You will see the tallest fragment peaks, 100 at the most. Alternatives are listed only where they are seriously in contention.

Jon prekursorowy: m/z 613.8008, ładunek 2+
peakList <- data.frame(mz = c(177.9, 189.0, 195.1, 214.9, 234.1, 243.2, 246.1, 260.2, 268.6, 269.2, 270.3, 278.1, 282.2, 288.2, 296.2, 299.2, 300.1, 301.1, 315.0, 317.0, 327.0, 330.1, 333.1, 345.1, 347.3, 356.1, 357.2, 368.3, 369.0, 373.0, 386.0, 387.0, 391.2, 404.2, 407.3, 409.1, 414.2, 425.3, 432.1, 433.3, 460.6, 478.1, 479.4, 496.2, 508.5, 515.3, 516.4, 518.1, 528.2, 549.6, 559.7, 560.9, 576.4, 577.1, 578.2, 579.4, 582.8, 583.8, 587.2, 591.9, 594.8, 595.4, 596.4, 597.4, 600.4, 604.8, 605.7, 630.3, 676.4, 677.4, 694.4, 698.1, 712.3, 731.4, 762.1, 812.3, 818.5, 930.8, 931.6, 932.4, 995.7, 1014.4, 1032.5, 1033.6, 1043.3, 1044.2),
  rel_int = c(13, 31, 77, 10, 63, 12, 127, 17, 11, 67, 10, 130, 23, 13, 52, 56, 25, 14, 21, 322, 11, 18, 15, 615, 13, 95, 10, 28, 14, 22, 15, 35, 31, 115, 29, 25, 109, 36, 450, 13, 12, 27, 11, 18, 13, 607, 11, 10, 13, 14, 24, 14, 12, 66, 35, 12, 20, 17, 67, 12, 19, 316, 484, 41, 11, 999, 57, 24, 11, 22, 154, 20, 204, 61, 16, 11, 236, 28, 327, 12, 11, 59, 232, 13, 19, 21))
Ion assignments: 515.3 y4, 630.3 y5, 731.4 y6, 818.5 y7, 931.6 y8, 1032.5 y9, 195.1 b2, 296.2 b3, 712.3 b7, 1014.4 y9-H2O, 278.1 b3-H2O, 391.2 b4-H2O, 694.4 b7-H2O, 604.8 parent-H2O++, 516.4 y4 isotope, 932.4 y8 isotope, 1033.6 y9 isotope
Match: GHTISTDPWGR [99%]
PTMs: none; Elemental formula: C53H79N17O17; Calculated mass: 1225.5840 Da; Cleavages seen: 6 of 10; Observed mass: 1225.587 Da; Peptide ends: one end was not made by the enzyme; Residues the ladder does not order: G1-H2, P8-R11

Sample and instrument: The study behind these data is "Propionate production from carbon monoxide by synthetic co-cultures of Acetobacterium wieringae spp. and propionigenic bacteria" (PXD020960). The study covers Acetobacterium wieringae and Anaerotignum neopropionicum DSM 3847. Conditions of this sample: strain: Acetobacterium wieringae strain JM + Anaerotignum neopropionicum DSM 3847; material: cell pellet; treatment: carbon monoxide with 20 mM acetate; medium: basal medium with 1 mM formate, 0.1 g/L yeast extract, 20 mM acetate, CO/N2/CO2 (50:30:20) headspace; time: day 15; extract: SDS lysate, in-gel trypsin digest; fraction: gel slice 3. Cleavage enzyme: trypsin. The instrument was LTQ Orbitrap, and the fragmentation method was CID. Fragments were measured at unit resolution, so match them within 0.5 m/z.